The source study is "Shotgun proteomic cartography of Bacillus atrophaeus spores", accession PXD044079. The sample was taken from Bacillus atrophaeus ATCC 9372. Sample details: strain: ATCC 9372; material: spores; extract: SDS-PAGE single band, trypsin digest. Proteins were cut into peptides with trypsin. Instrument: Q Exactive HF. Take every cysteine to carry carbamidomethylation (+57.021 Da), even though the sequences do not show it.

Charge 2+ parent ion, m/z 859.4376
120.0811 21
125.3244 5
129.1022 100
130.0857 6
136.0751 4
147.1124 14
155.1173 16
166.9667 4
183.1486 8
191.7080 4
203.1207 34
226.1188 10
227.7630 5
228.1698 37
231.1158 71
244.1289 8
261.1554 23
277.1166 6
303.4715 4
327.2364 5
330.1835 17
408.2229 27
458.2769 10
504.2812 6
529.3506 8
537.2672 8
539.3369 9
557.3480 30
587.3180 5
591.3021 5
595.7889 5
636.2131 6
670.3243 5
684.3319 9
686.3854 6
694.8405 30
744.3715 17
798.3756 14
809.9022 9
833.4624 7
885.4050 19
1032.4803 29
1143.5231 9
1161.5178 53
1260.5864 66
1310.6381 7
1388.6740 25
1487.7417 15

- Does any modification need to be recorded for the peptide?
  The answer is no.

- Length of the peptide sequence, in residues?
  Its length is 14 residues.

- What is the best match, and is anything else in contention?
  VMVKVEFSNFEFNK [very high]

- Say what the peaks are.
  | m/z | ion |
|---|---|
| 129.1022 | y1-H2O |
| 231.1158 | b2 |
| 1260.5864 | y10 |
| 1161.5178 | y9 |
| 228.1698 | int. VK |
| 203.1207 | a2 |
| 694.8405 | y11²⁺ |
| 557.3480 | b5 |
| 1032.4803 | y8 |
| 408.2229 | y3 |
| 1388.6740 | y11 |
| 261.1554 | y2 |
| 120.0811 | imm F |
| 885.4050 | y7 |
| 744.3715 | y12²⁺ |
| 330.1835 | b3 |
| 1487.7417 | y12 |
| 147.1124 | y1 |
| 798.3756 | y6 |
| 458.2769 | b4 |
| 684.3319 | y5 |
| 1143.5231 | y9-H2O |
| 539.3369 | b5-H2O |
| 809.9022 | y13²⁺ |
| 529.3506 | a5 |
| 244.1289 | y2-NH3 |
| 537.2672 | y4 |
| 1310.6381 | b11 |
| 833.4624 | b7 |
| 504.2812 | int. KVEF |
| 686.3854 | b6 |
| 130.0857 | y1-NH3 |
| 277.1166 | int. EF |
| 591.3021 | b10²⁺ |
| 327.2364 | int. VKV |

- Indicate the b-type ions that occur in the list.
  b2, b3, b4, b5, b6, b7, b10 and b11.